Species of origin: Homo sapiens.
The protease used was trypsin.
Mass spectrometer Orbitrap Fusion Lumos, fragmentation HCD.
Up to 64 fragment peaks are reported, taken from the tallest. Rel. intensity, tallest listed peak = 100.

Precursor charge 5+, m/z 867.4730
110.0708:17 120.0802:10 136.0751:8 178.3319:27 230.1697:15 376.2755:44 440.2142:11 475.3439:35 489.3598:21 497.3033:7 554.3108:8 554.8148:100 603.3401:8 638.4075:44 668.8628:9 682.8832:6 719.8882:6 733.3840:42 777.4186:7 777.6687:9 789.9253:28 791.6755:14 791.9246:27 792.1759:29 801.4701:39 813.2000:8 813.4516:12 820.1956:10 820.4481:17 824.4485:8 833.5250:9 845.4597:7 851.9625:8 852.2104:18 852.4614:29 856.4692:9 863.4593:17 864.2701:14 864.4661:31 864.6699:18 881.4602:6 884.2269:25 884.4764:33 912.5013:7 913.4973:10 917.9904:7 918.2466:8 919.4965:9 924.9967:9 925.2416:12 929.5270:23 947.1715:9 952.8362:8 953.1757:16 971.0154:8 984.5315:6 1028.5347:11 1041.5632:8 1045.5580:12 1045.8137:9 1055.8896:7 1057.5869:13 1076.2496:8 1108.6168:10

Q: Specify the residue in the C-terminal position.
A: K (lysine).

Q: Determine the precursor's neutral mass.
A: By the relation M = (m/z − 1.00728) × 5, M is 4332.329 Da.

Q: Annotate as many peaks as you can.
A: 376.2755 = y1 +K(tmt), 475.3439 = y2 +V, 638.4075 = y3 +Y, 801.4701 = y4 +Y, 929.5270 = y5 +Q, 1057.5869 = y6 +Q, 682.8832 = y9(2+) +HGL, 497.3033 = b4(2+), 1108.6168 = b5 +D, 554.8148 = b5(2+), 603.3401 = b6(2+) +P, 668.8628 = b7(2+) +M, 733.3840 = b8(2+) +E, 789.9253 = b9(2+) +I, 863.4593 = b10(2+) +F, 881.4602 = b16(3+), 952.8362 = b18(3+) +LT, 912.5013 = y5-NH3, 110.0708 = imm. H, 120.0802 = imm. F, 136.0751 = imm. Y, 230.1697 = tag ion, 953.1757 = b18(3+)+i

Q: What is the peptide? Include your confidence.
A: (tmt)-K(tmt)FMQDPMEIFVDDETK(tmt)LTLHGLQQYYVK(tmt) (confident, 99%)